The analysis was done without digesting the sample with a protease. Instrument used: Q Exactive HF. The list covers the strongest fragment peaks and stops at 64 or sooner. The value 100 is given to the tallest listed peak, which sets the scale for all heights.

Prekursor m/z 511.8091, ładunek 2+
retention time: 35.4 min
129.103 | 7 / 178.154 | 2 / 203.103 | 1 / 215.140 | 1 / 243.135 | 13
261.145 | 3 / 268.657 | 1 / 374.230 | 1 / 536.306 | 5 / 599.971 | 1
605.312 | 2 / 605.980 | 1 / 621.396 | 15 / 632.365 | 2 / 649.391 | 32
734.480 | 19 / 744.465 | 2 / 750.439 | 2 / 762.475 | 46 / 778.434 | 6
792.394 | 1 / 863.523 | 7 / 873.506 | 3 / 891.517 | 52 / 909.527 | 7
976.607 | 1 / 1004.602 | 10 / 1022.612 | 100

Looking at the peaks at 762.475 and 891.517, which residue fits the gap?
The two peaks differ by 129.042; this matches glutamate (E), residue mass 129.043.

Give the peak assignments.
y2 261.15
y3 374.23
b5 536.31
b5^2 268.66
b6 649.39
b7 762.48
b8 891.52
y2-H2O 243.14
b6-NH3 632.37
b7-H2O 744.47
b8-H2O 873.51
a6 621.40
a7 734.48
a8 863.52
p 1022.61

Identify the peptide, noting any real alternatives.
KRGGHLLEL (very strong)

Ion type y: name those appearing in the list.
y2 and y3.

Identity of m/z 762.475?
m/z 762.475: b7, the first 7 residues (KRGGHLL), charge 1+.